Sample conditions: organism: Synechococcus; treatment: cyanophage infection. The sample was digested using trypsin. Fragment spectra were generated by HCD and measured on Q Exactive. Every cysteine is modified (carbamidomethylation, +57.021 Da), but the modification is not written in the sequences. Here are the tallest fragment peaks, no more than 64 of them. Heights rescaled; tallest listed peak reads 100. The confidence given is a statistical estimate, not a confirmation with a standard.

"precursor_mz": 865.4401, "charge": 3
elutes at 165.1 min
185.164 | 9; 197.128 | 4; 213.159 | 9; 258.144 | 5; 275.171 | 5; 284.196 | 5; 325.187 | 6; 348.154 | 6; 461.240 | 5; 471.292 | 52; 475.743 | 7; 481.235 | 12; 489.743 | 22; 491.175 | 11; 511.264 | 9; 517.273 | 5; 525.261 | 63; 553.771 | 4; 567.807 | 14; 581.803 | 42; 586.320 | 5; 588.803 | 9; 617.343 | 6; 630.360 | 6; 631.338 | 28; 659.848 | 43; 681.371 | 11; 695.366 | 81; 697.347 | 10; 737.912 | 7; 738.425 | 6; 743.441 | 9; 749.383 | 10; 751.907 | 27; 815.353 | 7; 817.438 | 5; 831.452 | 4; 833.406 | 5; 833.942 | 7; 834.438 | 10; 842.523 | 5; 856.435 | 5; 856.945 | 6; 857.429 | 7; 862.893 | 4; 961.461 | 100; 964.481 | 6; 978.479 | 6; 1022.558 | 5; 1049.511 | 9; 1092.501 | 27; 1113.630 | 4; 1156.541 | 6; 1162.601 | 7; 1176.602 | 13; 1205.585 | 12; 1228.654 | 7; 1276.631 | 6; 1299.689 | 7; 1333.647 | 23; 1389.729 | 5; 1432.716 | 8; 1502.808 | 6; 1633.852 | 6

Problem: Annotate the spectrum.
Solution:
y2 +QK	275.17
y4 +PV	471.29
y5 +D	586.32
y6 +Y	749.38
y8 +PD	961.46
y8^2+	481.24
y9 +M	1092.50
y10 +L	1205.59
y11 +A	1276.63
y12 +G	1333.65
y13 +V	1432.72
b2 +LV	213.16
b3 +A	284.20
b9	978.48
b9^2+	489.74
b10 +A	1049.51
b10^2+	525.26
b11 +L	1162.60
b11^2+	581.80
b12^2+ +V	631.34
b13^2+ +G	659.85
b14 +A	1389.73
b14^2+	695.37
b15 +L	1502.81
b15^2+	751.91
b16 +M	1633.85
y2-NH3	258.14
b17-H2O^2+	856.95
a2	185.16
int(PV)	197.13
int(PVQ)	325.19
int(PDYD)	491.18

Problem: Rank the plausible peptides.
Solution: LVAYHEAGHALVGALMPDYDPVQK
Est. probability: 0.99

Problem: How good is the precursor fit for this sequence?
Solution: The theoretical m/z is 865.4406, which gives an error of -0.5 ppm.